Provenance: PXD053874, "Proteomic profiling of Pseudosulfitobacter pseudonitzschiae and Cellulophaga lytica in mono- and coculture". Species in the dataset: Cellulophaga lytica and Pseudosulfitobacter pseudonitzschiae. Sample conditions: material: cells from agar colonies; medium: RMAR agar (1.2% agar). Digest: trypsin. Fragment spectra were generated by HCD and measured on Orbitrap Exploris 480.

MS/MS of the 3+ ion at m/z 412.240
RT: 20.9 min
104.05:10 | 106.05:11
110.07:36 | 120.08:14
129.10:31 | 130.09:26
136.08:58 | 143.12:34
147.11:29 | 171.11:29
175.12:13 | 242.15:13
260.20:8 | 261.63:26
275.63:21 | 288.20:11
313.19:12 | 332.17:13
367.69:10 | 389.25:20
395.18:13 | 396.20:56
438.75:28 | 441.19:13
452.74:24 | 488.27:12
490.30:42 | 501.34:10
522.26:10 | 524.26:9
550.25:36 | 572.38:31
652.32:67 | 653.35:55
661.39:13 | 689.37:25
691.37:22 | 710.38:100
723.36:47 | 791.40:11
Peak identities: H immonium at 110.07; F immonium at 120.08; y1-H2O+ at 129.10; y1-NH3+ at 130.09; y1+ at 147.11; internal LAG at 242.15; y2+ at 260.20; b4++ at 275.63; internal AGLA at 313.19; b5++ at 332.17; b6++ at 367.69; b3-H2O+ at 395.18; b7++ at 396.20; b8++ at 452.74; b9++ at 488.27; y5+ at 501.34; a4+ at 522.26; b4+ at 550.25; y6+ at 572.38; b7+ at 791.40
Leading candidate: HFQHLAGLAIK - high, 99%
Modified residues: none | Formula: C58H91N17O13 | Monoisotopic mass: 1233.6982 Da | Bond coverage: 7 of 10 | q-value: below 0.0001 | Taxon: Cellulophaga lytica | Neutral mass: 1233.698 Da